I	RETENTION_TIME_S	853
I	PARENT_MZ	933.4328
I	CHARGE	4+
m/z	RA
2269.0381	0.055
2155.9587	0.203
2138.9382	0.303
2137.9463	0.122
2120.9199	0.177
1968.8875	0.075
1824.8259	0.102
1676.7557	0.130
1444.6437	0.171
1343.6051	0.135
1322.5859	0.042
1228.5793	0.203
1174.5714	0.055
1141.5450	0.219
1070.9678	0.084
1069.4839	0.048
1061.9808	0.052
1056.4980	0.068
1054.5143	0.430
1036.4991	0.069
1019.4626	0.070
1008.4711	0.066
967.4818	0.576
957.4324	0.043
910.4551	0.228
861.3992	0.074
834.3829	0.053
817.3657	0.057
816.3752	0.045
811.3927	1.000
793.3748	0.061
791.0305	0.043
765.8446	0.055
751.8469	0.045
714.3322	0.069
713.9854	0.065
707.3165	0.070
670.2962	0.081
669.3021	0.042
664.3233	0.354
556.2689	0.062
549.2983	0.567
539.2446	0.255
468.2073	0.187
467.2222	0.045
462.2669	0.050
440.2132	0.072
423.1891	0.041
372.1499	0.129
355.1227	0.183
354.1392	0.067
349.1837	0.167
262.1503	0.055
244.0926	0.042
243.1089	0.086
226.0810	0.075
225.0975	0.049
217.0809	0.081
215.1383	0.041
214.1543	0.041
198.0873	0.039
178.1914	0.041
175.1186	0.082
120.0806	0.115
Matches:
  QNEIAMFPHEVNHFFSGSTITDSSSGVFDSISSR - 99%
Mass error: +0.4 ppm
Observed mass: 3729.702 Da
Order not shown by the fragments: Q1-N2, I4-A5, M6-F7, P8-I20
Interpreted peaks: 811.39 [y7+] | 967.48 [y9+] | 549.30 [y5+] | 1054.51 [y10+] | 664.32 [y6+] | 539.24 [b5-NH3+] | 910.46 [y8+] | 1141.55 [y11+] | 1228.58 [y12+] | 2155.96 [b19-H2O+] | 468.21 [b4-NH3+] | 355.12 [b3-NH3+] | 1444.64 [y14+] | 349.18 [y3+] | 1343.61 [y13+] | 1676.76 [b14-H2O+] | 372.15 [b3+] | 120.08 [imm(F)] | 1824.83 [b15-NH3+] | 243.11 [b2+] | 175.12 [y1+] | 217.08 [internal TD] | 226.08 [b2-NH3+] | 1036.50 [y10-H2O+] | 714.33 [internal PHEVNH] | 354.14 [b3-H2O+] | 556.27 [b5+] | 793.37 [y7-H2O+] | 2269.04 [b20-H2O+] | 262.15 [y2+] | 765.84 [b13-NH3++] | 834.38 [b7+] | 462.27 [y4+] | 225.10 [b2-H2O+] | 467.22 [b4-H2O+] | 816.38 [b7-H2O+] | 244.09 [internal NE] | 669.30 [b6-H2O+] | 215.14 [internal TI]

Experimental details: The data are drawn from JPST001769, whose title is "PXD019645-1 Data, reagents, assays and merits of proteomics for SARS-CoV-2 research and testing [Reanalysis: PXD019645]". The digesting enzyme was trypsin. Measurements were performed with Orbitrap Fusion Lumos as the instrument.